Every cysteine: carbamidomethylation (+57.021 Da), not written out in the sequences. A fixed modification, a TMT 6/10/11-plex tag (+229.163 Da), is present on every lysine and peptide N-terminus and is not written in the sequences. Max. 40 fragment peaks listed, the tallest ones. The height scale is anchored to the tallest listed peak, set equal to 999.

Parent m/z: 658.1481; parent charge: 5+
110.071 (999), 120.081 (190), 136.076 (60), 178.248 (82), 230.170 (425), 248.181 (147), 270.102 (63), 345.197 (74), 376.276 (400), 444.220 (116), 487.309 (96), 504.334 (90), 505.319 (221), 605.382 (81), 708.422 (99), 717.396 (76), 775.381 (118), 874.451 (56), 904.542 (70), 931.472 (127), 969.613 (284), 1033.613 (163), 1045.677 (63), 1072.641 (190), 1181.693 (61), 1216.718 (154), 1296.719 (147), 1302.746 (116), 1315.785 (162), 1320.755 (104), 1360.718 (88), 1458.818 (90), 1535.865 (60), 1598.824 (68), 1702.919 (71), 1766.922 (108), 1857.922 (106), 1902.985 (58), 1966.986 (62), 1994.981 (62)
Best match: AIM[+15.9949]KDPDDHTVCHLLFANQTEK
Certainty: 90%
Formula: C135[13C]12H235N34[15N]3O43S2
Backbone bonds with an ion: 7 of 21
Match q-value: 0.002
Organism: Homo sapiens
Measured neutral mass: 3285.704 Da
Order taken from the database: A1-D5, P6-D8, H9-T10, V11-C12, L14-T20
Peak assignments:
- H immonium, 110.071
- F immonium, 120.081
- whole tag, 230.170
- y(1), 376.276
- y(2)-H2O, 487.309
- y(2), 505.319
- y(4)-NH3, 717.396
- b(5)-CH4SO, 969.613
- b(5), 1033.613
- b(7)-CH4SO, 1181.693
- b(8)-CH4SO, 1296.719
- b(8), 1360.718
- b(10), 1598.824
- b(12), 1857.922
- a(13), 1966.986
- b(13), 1994.981

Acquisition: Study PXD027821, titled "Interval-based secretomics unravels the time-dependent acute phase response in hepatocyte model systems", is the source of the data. The sample derives from Homo sapiens. Conditions of this sample: material: secretome (cell culture supernatant). Digestion was done with trypsin. Instrument used: Q Exactive.